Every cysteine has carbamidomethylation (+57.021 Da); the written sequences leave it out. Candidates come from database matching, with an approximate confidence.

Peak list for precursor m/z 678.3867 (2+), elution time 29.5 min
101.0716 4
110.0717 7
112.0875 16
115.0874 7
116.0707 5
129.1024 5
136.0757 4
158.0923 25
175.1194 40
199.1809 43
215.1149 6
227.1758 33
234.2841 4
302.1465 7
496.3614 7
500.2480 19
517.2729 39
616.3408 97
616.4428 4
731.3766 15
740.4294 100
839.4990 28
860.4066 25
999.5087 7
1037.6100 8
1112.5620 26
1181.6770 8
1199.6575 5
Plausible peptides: {"LILREDVPTSGR": "very high"}
Modifications: none | Elemental formula: C58H102N18O19 | Explained intensity: 90% | Bond coverage: 7 of 11 | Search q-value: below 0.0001 | Measured neutral mass: 1354.759 Da
Peak labels:
* 175.1194 = y1
* 517.2729 = y5
* 616.3408 = y6
* 731.3766 = y7
* 860.4066 = y8
* 227.1758 = b2
* 496.3614 = b4
* 740.4294 = b6
* 839.4990 = b7
* 1037.6100 = b9
* 158.0923 = y1-NH3
* 215.1149 = y2-NH3
* 302.1465 = y3-NH3
* 500.2480 = y5-NH3
* 1112.5620 = y10-NH3
* 199.1809 = a2
* 112.0875 = imm. R-NH3

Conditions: Sample: Microbacterium sp. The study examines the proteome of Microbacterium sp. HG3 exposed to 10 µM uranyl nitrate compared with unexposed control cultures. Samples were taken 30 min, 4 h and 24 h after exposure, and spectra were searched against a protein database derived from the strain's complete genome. The protease here was trypsin. The mass spectrometer was Q Exactive HF.